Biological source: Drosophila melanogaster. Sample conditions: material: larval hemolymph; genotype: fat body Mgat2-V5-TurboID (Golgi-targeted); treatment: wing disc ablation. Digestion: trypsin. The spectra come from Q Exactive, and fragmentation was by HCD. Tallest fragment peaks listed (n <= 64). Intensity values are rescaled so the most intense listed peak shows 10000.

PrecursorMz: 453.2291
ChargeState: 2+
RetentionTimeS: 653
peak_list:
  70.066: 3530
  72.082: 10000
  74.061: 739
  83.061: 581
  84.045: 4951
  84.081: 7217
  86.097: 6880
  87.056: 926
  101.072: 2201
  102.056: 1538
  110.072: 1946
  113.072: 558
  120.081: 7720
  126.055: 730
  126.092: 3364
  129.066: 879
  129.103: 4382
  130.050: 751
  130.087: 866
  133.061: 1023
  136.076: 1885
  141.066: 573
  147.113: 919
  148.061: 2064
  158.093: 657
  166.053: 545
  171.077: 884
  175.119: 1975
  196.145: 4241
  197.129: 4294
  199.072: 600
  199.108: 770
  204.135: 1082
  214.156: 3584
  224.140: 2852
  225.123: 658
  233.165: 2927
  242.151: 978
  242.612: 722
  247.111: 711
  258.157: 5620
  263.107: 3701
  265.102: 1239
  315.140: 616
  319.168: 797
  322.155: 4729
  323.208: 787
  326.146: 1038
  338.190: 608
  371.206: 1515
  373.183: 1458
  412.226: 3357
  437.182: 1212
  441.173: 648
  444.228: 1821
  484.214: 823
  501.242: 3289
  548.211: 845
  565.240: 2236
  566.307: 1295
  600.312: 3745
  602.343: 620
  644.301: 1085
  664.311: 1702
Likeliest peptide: QLVQDM(ox)R 99%
Modified residues: oxidation on M6
Monoisotopic mass: 904.4437 Da
Error: -0.0 ppm
Bond coverage: 5 of 6
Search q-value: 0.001
From protein: Tiggrin (Tig, Q9VMD9)
Position in protein: 107-113
Taxon: Drosophila melanogaster
Annotation: [(72.082, "immonium V"), (84.045, "immonium Q-NH3"), (86.097, "immonium L/I"), (101.072, "a1"), (158.093, "y1-NH3"), (175.119, "y1"), (214.156, "a2"), (224.140, "b2-H2O"), (225.123, "b2-NH3"), (242.151, "b2"), (258.157, "y2-CH4SO"), (322.155, "y2"), (323.208, "b3-H2O"), (373.183, "y3-CH4SO"), (437.182, "y3"), (444.228, "precursor-H2O++"), (501.242, "y4-CH4SO"), (548.211, "y4-NH3"), (565.240, "y4"), (600.312, "y5-CH4SO"), (664.311, "y5")]